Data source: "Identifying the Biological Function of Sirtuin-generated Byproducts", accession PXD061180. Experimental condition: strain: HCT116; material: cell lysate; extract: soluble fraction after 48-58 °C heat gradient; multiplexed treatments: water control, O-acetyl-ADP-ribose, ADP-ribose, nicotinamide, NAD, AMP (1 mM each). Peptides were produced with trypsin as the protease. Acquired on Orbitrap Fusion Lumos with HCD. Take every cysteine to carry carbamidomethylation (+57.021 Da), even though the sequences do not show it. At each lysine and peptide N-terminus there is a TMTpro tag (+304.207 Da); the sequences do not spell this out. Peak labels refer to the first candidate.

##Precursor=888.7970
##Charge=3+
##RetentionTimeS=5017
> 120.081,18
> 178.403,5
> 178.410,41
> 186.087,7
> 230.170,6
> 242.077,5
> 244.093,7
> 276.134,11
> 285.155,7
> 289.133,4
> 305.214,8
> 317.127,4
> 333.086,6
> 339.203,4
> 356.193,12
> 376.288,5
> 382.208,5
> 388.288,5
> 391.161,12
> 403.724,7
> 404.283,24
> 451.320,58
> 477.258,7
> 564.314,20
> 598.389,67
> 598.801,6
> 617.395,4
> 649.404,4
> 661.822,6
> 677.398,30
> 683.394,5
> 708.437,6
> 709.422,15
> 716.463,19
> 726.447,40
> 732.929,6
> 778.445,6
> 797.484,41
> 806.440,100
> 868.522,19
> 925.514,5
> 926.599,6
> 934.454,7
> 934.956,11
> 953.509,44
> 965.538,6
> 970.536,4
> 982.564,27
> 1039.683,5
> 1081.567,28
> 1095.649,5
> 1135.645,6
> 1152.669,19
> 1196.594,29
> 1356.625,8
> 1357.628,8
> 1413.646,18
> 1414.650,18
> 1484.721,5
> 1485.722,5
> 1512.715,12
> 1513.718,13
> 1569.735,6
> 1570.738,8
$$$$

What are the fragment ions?
120.081 F immonium; 186.087 internal-NA; 244.093 internal-QD; 276.134 internal-FQ; 285.155 internal-GLN; 305.214 tag ion; 317.127 internal-CGV; 333.086 internal-DCG; 356.193 internal-GLNA; 376.288 a1; 391.161 internal-FQD; 404.283 b1; 451.320 y1; 564.314 b2; 598.389 y2; 649.404 a3; 677.398 b3; 708.437 y3-18; 709.422 y3-17; 726.447 y3; 778.445 a4; 797.484 y4; 806.440 b4; 868.522 y5; 925.514 a5; 953.509 b5; 965.538 y6-17; 982.564 y6; 1081.567 b6; 1095.649 y7; 1135.645 y8-17; 1152.669 y8; 1196.594 b7; 1356.625 b8; 1357.628 b8 iso1; 1413.646 b9; 1414.650 b9 iso1; 1484.721 a10; 1485.722 a10 iso1; 1512.715 b10; 1513.718 b10 iso1; 1569.735 b11; 1570.738 b11 iso1

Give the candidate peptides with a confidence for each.
- VCLEFQDCGVGLNAAQFK, confident, 99%